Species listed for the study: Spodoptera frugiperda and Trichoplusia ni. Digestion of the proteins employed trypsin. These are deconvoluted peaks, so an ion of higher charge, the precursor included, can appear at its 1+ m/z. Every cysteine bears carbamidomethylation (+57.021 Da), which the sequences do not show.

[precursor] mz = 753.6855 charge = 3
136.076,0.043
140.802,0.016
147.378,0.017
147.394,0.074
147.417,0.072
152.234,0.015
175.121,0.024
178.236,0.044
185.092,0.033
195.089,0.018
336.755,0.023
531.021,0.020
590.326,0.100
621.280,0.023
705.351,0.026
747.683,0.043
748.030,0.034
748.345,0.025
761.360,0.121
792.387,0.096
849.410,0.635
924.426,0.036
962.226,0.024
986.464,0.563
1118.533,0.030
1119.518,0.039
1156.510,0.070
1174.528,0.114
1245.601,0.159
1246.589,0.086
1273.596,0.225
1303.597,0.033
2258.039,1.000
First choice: IFDRNDYYSVHGSDATTAAR (0.90)
PTMs: none
Formula: C97H143N29O34
Calculated mass: 2258.0352 Da
Explained intensity: 59%
Precursor neutral mass: 2258.035 Da
Marked peaks: 136.08 (immonium Y), 175.12 (y1), 195.09 (internal HG), 590.33 (y6), 705.35 (y7), 747.68 (p-H2O+++), 761.36 (b6), 792.39 (y8), 849.41 (y9), 924.43 (b7), 986.46 (y10), 1156.51 (b9-H2O), 1174.53 (b9), 1245.60 (a10), 1273.60 (b10)